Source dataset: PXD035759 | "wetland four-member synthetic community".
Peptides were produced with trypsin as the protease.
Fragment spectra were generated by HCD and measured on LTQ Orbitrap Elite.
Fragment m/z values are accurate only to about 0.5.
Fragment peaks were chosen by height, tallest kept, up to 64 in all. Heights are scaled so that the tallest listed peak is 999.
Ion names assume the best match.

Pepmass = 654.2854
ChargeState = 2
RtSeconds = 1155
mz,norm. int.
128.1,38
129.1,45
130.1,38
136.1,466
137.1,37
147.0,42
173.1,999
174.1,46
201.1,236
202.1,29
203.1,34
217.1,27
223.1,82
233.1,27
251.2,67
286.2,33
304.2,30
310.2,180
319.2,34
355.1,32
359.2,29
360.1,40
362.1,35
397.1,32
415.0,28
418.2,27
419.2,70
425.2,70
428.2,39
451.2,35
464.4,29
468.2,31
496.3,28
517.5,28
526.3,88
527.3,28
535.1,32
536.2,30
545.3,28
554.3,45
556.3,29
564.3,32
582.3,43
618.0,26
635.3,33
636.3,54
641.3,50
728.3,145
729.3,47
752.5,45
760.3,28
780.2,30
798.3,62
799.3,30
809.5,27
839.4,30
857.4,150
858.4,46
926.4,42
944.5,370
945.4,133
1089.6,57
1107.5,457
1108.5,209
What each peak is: 147.0: y1; 310.2: y2; 425.2: y3; 526.3: y4; 641.3: y5; 728.3: y6; 857.4: y7; 944.5: y8; 1107.5: y9; 554.3: y9²⁺; 201.1: b2; 451.2: b4; 129.1: y1-H2O; 839.4: y7-H2O; 926.4: y8-H2O; 1089.6: y9-H2O; 173.1: a2; 136.1: imm Y; 527.3: y4+i; 729.3: y6+i; 858.4: y7+i; 945.4: y8+i; 1108.5: y9+i
Candidate: SIYSESDTN[Deamidated]YK
Confidence in the match: confident, 99%
Modifications: deamidation on N9
Elemental formula: C56H82N12O24
Monoisotopic mass: 1306.5565 Da
Mass error: -0.2 ppm
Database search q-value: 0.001
Protein: Copper amine oxidase-like N-terminal domain-containing protein (Ccel_3032, B8I8Z2)
Protein positions: 144-154
Organism: Ruminiclostridium cellulolyticum